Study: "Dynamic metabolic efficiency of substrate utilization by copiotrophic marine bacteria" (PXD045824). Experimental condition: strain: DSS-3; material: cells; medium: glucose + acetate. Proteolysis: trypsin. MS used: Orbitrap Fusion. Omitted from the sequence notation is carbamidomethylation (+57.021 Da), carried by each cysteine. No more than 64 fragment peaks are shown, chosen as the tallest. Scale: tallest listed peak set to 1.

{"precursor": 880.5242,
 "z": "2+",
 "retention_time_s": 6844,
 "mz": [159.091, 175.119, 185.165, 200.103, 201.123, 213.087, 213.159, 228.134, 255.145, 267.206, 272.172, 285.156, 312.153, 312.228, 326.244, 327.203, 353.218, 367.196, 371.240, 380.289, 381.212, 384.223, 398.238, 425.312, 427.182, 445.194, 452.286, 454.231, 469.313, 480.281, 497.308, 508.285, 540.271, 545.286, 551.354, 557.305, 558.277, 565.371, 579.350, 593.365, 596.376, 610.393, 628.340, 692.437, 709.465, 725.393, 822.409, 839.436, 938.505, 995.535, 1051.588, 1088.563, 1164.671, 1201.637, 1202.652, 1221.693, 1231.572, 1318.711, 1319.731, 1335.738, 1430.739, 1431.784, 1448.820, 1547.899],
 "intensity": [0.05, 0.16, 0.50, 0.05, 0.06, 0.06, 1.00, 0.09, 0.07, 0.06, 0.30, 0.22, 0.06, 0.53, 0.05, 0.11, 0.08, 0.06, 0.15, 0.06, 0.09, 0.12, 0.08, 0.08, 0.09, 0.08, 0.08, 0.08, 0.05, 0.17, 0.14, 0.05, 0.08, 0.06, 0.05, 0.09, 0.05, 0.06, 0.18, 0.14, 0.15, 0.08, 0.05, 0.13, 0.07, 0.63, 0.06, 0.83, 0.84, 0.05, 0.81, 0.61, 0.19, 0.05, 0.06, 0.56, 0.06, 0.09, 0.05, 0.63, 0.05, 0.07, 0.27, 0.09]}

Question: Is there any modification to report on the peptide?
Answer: None.

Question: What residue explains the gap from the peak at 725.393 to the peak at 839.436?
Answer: With a residue mass of 114.043, asparagine (N) matches the gap of 114.043.

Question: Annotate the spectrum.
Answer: 175.119 y1; 272.172 y2; 371.240 y3; 557.305 y5; 628.340 y6; 725.393 y7; 839.436 y8; 938.505 y9; 1051.588 y10; 1164.671 y11; 1221.693 y12; 1335.738 y13; 1448.820 y14; 1547.899 y15; 213.159 b2; 312.228 b3; 425.312 b4; 596.376 b6; 709.465 b7; 255.145 y2-NH3; 822.409 y8-NH3; 1318.711 y13-NH3; 1431.784 y14-NH3; 579.350 b6-NH3; 692.437 b7-NH3; 185.165 a2; 228.134 int LN; 285.156 int LNG; 326.244 int IVL; 327.203 int VLN; 384.223 int VLNG; 398.238 int LNGL; 454.231 int PAGEV

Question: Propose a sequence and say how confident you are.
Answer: VIVLNGLLVNPAGEVPR
Conf.: 0.99
Other candidates: none in contention

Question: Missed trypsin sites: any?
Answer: No missed cleavages.

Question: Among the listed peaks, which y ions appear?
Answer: y1, y2, y3, y5, y6, y7, y8, y9, y10, y11, y12, y13, y14 and y15.

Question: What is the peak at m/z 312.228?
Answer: That's b3 at m/z 312.228, in other words the first 3 residues (VIV), charge 1+.